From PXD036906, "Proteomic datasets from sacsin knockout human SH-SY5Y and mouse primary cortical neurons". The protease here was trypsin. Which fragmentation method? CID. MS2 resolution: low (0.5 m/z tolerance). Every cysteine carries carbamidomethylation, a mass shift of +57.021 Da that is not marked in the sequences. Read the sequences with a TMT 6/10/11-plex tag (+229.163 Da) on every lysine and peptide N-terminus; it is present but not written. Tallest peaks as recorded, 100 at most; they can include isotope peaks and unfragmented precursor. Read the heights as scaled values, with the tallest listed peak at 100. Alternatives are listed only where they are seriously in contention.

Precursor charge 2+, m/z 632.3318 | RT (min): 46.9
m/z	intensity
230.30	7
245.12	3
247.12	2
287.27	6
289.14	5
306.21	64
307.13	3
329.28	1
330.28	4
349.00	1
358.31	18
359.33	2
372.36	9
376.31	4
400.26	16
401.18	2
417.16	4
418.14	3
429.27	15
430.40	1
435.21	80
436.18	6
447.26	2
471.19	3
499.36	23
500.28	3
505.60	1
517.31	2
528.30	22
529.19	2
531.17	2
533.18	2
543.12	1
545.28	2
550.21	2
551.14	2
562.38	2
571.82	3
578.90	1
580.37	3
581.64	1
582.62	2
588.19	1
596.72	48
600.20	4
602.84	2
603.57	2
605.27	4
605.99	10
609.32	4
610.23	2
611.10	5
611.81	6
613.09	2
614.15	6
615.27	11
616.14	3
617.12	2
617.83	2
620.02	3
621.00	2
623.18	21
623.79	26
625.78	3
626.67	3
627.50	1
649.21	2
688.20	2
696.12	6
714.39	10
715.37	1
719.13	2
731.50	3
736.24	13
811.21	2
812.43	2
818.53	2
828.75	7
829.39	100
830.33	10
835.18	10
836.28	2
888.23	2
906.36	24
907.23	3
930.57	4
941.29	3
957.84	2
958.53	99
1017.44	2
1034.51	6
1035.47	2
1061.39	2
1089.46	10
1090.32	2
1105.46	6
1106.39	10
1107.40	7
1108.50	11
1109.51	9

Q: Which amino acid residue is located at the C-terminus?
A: Arginine [R].

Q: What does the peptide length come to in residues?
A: The peptide is 9 residues long.

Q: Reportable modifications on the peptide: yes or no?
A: No, there is none to report.

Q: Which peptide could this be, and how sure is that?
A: QAVSVDEMR (firm)

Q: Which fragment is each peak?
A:
- 289.14: y2-NH3
- 306.21: y2
- 330.28: a1
- 358.31: b1
- 359.33: b1 M+1
- 417.16: y3-H2O
- 429.27: b2
- 430.40: b2 M+1
- 435.21: y3
- 436.18: y3 M+1
- 528.30: b3
- 529.19: b3 M+1
- 615.27: b4
- 616.14: b4 M+1
- 623.18: p-H2O++
- 714.39: b5
- 715.37: b5 M+1
- 736.24: y6
- 829.39: b6
- 830.33: b6 M+1
- 835.18: y7
- 836.28: y7 M+1
- 906.36: y8
- 907.23: y8 M+1
- 958.53: b7
- 1089.46: b8
- 1090.32: b8 M+1

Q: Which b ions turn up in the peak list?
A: b1, b2, b3, b4, b5, b6, b7 and b8.

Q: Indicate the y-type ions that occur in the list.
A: y2, y3, y6, y7 and y8.

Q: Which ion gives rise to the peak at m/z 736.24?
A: At m/z 736.24: y6, corresponding to the last 6 residues (SVDEMR), charge 1+.

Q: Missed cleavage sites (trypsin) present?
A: The peptide contains none.